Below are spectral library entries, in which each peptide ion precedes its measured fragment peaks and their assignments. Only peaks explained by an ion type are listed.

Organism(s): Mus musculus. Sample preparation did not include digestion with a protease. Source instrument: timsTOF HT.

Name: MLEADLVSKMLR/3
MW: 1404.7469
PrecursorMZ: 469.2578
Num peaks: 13
367.220 57 y6++
423.767 49 y7++
516.804 113 y9++
547.335 36 y4+
572.313 57 y10-H2O++
572.818 59 y10-H2O++ M+1
581.318 346 y10++
634.369 999 y5+
637.857 94 y11++
733.439 94 y6+
846.520 76 y7+
961.538 50 y8+
1032.586 42 y9+
Confidence in the match: 99%

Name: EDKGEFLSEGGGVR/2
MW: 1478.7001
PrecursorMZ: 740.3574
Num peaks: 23
355.165 26 b3-H2O+
373.170 61 b3+
412.180 21 b4-H2O+
445.251 54 y5+
541.224 31 b5-H2O+
556.274 19 y6-H2O+
559.234 101 b5+
574.290 63 y6+
609.315 29 y12-H2O++
618.325 241 y12++
661.323 260 y7+
675.839 93 y13++
676.340 102 y13++ M+1
688.294 35 b6-H2O+
706.307 33 b6+
731.353 999 precursor-H2O++
774.412 193 y8+
819.391 62 b7+
888.393 18 b8-H2O+
921.471 91 y9+
1050.522 44 y10+
1107.546 103 y11+
1305.597 34 b13+
Confidence in the match: 99%